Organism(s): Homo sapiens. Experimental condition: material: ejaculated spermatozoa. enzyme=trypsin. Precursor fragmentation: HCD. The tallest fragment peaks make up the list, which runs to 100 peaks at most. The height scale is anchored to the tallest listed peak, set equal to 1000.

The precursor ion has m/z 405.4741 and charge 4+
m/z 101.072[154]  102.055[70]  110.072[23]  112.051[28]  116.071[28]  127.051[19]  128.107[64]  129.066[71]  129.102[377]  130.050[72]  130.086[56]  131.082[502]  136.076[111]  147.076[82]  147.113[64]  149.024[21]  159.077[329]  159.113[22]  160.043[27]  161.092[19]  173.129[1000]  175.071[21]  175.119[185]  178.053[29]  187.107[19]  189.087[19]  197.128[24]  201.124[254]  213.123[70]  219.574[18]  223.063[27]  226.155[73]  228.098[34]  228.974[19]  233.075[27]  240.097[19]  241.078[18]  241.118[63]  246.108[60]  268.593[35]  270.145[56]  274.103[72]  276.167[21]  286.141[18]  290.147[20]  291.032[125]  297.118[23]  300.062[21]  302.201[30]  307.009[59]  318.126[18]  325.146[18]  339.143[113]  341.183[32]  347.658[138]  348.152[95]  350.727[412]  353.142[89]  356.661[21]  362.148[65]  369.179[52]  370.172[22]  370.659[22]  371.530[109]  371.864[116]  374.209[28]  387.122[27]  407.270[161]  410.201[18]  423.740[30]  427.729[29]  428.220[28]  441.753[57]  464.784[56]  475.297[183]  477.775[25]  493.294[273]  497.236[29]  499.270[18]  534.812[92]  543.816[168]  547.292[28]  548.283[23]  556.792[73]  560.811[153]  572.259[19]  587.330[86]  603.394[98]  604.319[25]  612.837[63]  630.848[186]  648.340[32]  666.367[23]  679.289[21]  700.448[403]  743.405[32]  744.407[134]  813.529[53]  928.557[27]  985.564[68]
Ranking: {"TVSASSTGDLPKAKTR": 0.99}
Monoisotopic mass: 1617.8686 Da
Mass error: -0.8 ppm
Matched intensity: 59%
Protein match: SRSF protein kinase 2 (SRPK2, P78362)
Position in protein: 492-507
Taxon: Homo sapiens
Measured neutral mass: 1617.867 Da
Order taken from the database: T1-V2, A13-K14
Annotation:
- a2, 173.129
- int. SA-CO, 131.082
- y6^2, 350.727
- y6, 700.448
- int. SA, 159.077
- y9^2, 493.294
- b2, 201.124
- y12^2, 630.848
- y1, 175.119
- y4, 475.297
- y10^2, 543.816
- y7^2, 407.270
- y5, 603.394
- y10-H2O^2, 534.812
- y11^2, 587.330
- int. SS-CO, 147.076
- int. PK, 226.155
- int. TGD, 274.103
- int. SAS, 246.108
- y8^2, 464.784
- b3-H2O, 270.145
- y7, 813.529
- int. SAS-H2O, 228.098
- b4-H2O, 341.183
- y5^2, 302.201
- b5-H2O, 428.220
- y8, 928.557
- y13^2, 666.367
- int. VS-CO, 159.113
- y2, 276.167
- int. SS, 175.071
- int. ST, 189.087
- int. VS, 187.107
- int. ST-CO, 161.092
- int. GDL, 286.141